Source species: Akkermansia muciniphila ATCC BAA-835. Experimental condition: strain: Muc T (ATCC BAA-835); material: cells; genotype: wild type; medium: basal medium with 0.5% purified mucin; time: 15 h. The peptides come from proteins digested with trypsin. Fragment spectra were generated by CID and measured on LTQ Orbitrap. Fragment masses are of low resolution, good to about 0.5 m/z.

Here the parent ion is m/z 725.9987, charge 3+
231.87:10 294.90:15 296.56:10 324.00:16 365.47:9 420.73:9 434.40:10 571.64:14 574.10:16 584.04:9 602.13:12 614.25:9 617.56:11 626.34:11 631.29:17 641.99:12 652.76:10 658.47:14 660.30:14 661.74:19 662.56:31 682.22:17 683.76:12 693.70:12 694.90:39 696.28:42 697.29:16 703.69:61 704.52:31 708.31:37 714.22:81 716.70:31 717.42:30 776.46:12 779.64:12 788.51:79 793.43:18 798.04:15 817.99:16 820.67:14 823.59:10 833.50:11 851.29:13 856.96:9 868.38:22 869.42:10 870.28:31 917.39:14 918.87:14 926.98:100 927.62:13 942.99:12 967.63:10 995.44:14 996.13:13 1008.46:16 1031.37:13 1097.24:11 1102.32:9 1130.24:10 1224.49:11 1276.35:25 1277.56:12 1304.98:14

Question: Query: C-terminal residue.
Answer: R, arginine.

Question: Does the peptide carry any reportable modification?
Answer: Yes. To be listed: carbamidomethylation on C1.

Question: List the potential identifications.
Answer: C(+57.02)YNYLAGTHTYDVVENTR
Match probability: 99%

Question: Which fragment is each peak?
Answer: {"b2": 324.00, "b4-NH3": 584.04, "y10++": 617.56, "y12++": 696.28, "b5": 714.22, "y6": 717.42, "y14++": 788.51, "y15++": 870.28, "y16++": 926.98, "y8": 995.44, "y17++": 1008.46}

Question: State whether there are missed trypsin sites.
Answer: The peptide contains none.

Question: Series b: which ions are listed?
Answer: b2 and b5.

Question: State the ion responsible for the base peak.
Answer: You are looking at y16++ at m/z 926.98, which corresponds to the last 16 residues (NYLAGTHTYDVVENTR), charge 2+.